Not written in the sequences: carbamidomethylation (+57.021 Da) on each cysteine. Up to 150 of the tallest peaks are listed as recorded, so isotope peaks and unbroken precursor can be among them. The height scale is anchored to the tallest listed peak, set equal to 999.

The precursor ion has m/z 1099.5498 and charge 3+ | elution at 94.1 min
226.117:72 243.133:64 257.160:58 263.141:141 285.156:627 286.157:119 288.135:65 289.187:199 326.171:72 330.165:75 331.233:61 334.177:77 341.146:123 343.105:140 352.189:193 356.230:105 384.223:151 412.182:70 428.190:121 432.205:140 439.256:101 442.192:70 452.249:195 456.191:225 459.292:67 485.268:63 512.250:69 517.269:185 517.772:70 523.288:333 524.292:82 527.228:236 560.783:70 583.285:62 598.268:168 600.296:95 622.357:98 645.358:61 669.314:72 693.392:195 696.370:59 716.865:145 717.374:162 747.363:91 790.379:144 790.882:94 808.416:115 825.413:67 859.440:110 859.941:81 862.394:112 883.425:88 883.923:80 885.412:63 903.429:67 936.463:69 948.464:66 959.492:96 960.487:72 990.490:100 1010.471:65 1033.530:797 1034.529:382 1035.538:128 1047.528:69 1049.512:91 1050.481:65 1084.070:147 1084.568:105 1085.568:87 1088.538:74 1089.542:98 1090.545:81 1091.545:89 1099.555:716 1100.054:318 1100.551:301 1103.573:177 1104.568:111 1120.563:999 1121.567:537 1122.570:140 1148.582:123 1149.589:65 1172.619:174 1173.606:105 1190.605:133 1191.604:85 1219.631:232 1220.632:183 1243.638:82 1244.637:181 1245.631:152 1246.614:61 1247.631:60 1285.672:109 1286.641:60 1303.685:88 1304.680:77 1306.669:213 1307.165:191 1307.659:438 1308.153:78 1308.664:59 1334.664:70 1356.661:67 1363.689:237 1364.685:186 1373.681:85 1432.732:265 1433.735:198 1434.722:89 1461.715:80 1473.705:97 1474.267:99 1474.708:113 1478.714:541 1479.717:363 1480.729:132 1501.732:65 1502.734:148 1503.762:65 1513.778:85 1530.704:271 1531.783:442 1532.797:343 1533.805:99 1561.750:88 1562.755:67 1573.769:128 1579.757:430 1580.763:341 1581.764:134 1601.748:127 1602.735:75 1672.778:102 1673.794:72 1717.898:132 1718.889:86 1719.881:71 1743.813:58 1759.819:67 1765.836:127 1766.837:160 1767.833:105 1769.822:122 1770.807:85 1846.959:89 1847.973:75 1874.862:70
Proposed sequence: VGQVTDFDKLSLEVWTDGSVSPQDAVAYAAK
Confidence: high, 99%
Alternatives: none close
Calculated monoisotopic mass: 3295.6249 Da
Precursor mass error: +0.8 ppm
Explained intensity: 63%
Cleavages seen: 25 of 30
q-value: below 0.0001
Identified fragments: 1120.563 (y11) | 1033.530 (y10) | 1099.555 (prec 3+) | 285.156 (b3) | 1478.714 (y15) | 1121.567 (y11 isotope) | 1531.783 (b14) | 1579.757 (y16) | 1034.529 (y10 isotope) | 1479.717 (y15 isotope) | 1532.797 (b14 isotope) | 1580.763 (y16 isotope) | 523.288 (y5) | 1432.732 (b13) | 1363.689 (y14) | 1219.631 (y12) | 1306.669 (y13) | 289.187 (y3) | 1433.735 (b13 isotope) | 452.249 (y4) | 693.392 (y7) | 1364.685 (y14 isotope) | 517.269 (y10 2+) | 1220.632 (y12 isotope) | 1103.573 (b10) | 1766.837 (y17 isotope) | 384.223 (b4) | 716.865 (b13 2+) | 790.379 (y16 2+) | 1122.570 (y11 2nd isotope) | 1581.764 (y16 2nd isotope) | 1190.605 (b11) | 1480.729 (y15 2nd isotope) | 1717.898 (b15) | 1035.538 (y10 2nd isotope) | 1765.836 (y17) | 341.146 (internal PQD) | 286.157 (b3 isotope) | 808.416 (y8) | 862.394 (b8) | 1104.568 (b10 isotope) | 859.440 (b15 2+) | 1285.672 (b12-H2O) | 356.230 (a4) | 1767.833 (y17 2nd isotope) | 990.490 (b9) | 1533.805 (b14 2nd isotope) | 622.357 (y6) | 600.296 (b6) | 790.882 (y16 2+ isotope) | 747.363 (b7) | 883.425 (y17 2+) | 1303.685 (b12) | 1561.750 (y16-H2O) | 1718.889 (b15 isotope) | 1191.604 (b11 isotope) | 1513.778 (b14-H2O) | 524.292 (y5 isotope) | 859.941 (b15 2+ isotope) | 883.923 (y17 2+ isotope) | 334.177 (internal VAY) | 1304.680 (b12 isotope) | 330.165 (internal SLE) | 1088.538 (y21-H2O 2+) | 226.117 (internal PQ) | 1719.881 (b15 2nd isotope) | 517.772 (y10 2+ isotope) | 560.783 (y11 2+) | 412.182 (internal PQDA) | 1562.755 (y16-H2O isotope) | 288.135 (internal WT) | 243.133 (internal LE) | 485.268 (b5) | 257.160 (a3)

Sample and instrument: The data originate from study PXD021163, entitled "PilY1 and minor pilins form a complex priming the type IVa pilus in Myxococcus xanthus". The sample was obtained from Myxococcus xanthus DK 1622. Proteins were cut into peptides with trypsin. The spectra were recorded on Q Exactive.